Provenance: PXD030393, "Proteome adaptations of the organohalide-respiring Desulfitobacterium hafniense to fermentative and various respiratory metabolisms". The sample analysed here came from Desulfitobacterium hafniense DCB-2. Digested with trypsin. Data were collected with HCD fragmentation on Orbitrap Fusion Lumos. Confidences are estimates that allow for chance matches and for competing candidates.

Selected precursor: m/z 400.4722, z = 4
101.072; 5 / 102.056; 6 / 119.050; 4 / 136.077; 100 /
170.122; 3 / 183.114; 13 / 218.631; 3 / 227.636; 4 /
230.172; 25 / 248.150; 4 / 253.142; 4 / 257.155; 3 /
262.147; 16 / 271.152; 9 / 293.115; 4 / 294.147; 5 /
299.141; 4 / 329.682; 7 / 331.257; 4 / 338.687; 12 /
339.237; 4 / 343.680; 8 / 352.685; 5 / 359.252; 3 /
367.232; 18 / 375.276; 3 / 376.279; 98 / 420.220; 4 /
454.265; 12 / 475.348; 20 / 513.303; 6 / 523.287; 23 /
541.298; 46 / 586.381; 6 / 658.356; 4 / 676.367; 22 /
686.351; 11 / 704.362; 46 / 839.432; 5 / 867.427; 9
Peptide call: [TMT6plex]-HSSYYEQVK[TMT6plex], 0.99
Modified residues: a TMT 6/10/11-plex tag on the N-terminus and a TMT 6/10/11-plex tag on K9 | Chemical formula: C67[13C]8H113N15[15N]2O21 | Theoretical neutral mass: 1597.8506 Da | Share of listed intensity explained: 87% | Bonds covered: 7 of 8 | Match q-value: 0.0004 | Observed mass: 1597.860 Da
Labelled peaks: imm(Q) at 101.072; imm(E) at 102.056; imm(Y) at 136.077; b2-H2O(2+) at 218.631; b2(2+) at 227.636; cleaved tag at 230.172; b3-H2O(2+) at 262.147; b3(2+) at 271.152; int(YE) at 293.115; a1 at 339.237; b4-H2O(2+) at 343.680; b4(2+) at 352.685; y1-NH3 at 359.252; b1 at 367.232; y1 at 376.279; b2 at 454.265; y2 at 475.348; a3 at 513.303; b3-H2O at 523.287; b3 at 541.298; y3-NH3 at 586.381; a4 at 676.367; b4-H2O at 686.351; b4 at 704.362; a5 at 839.432; b5 at 867.427